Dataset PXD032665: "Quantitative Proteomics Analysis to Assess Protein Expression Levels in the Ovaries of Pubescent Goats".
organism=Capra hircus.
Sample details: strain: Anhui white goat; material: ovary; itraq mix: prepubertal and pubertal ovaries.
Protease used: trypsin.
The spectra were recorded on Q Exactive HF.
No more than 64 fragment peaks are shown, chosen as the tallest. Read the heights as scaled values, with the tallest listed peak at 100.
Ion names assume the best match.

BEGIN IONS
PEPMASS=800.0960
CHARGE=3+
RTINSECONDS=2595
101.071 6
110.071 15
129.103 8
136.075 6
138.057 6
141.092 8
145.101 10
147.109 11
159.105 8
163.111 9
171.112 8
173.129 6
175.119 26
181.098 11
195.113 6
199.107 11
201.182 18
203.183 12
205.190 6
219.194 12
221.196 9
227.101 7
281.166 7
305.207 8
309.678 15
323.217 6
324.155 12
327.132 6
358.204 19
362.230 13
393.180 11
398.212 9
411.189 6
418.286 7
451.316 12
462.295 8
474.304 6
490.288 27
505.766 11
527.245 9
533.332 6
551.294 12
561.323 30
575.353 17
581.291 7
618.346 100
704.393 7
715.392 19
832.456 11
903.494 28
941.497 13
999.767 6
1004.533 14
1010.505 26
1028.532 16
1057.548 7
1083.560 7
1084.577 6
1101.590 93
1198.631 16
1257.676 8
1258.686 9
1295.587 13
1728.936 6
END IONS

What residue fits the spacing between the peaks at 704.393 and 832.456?
The observed gap, 128.063, agrees with the residue mass of glutamine (Q), 128.059.

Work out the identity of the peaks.
immonium Q at 101.071; int. LG at 171.112; y(1) at 175.119; int. PT-H2O at 181.098; int. PP at 195.113; int. PT at 199.107; int. PE at 227.101; int. PPE at 324.155; b(1) at 362.230; int. PPES at 411.189; a(2) at 462.295; y(4) at 474.304; b(2) at 490.288; int. PTAQE at 527.245; a(3) at 533.332; y(10)++ at 551.294; b(3) at 561.323; y(5) at 575.353; int. PPESLG at 581.291; b(4) at 618.346; y(6) at 704.393; b(5) at 715.392; y(7) at 832.456; y(8) at 903.494; b(7) at 941.497; y(9) at 1004.533; b(8)-H2O at 1010.505; b(8) at 1028.532; y(10)-H2O at 1083.560; y(10)-NH3 at 1084.577; y(10) at 1101.590; b(10) at 1198.631; y(12) at 1257.676; y(12) 13C at 1258.686

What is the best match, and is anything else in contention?
(itraq8)-GQAGPPESLGVPTAQETSVLR 99%